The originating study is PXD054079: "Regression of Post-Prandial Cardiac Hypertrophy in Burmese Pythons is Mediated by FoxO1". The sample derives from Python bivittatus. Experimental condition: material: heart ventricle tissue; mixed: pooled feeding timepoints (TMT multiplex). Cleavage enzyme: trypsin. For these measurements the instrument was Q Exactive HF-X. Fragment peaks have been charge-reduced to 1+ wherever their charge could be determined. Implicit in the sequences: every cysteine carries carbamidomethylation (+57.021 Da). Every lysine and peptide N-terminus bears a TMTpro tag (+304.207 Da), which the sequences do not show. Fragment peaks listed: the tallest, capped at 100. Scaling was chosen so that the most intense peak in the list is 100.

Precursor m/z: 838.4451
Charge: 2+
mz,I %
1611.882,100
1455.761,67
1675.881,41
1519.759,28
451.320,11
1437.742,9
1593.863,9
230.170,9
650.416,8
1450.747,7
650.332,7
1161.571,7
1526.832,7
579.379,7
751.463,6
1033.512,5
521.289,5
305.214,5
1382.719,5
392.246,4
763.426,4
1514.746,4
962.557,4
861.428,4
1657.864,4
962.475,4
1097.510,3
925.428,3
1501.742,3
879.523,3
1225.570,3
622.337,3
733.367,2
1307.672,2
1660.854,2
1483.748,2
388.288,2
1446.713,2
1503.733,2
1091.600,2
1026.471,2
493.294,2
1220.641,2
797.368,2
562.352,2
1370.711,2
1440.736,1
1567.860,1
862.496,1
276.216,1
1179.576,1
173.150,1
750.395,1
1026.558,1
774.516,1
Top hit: SEEM[+15.9949]QTAQK [0.99]
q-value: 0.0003
Source protein: Plectin isoform X1 (LOC103048428, A0A9F3QTW4)
Protein positions: 2473-2481
Protein's organism: Python bivittatus
Neutral mass: 1674.876 Da
Annotated peaks: 305.214 whole tag | 392.246 b1+ | 451.320 y1+ | 493.294 a2+ | 521.289 b2+ | 562.352 y2-NH3+ | 579.379 y2+ | 622.337 a3+ | 650.332 b3+ | 650.416 y3+ | 733.367 b4-CH4SO+ | 751.463 y4+ | 797.368 b4+ | 861.428 b5-CH4SO+ | 862.496 y5-NH3+ | 879.523 y5+ | 925.428 b5+ | 962.475 b6-CH4SO+ | 962.557 y6-CH4SO+ | 1026.471 b6+ | 1026.558 y6+ | 1033.512 b7-CH4SO+ | 1091.600 y7-CH4SO+ | 1097.510 b7+ | 1161.571 b8-CH4SO+ | 1220.641 y8-CH4SO+ | 1225.570 b8+ | 1675.881 precursor+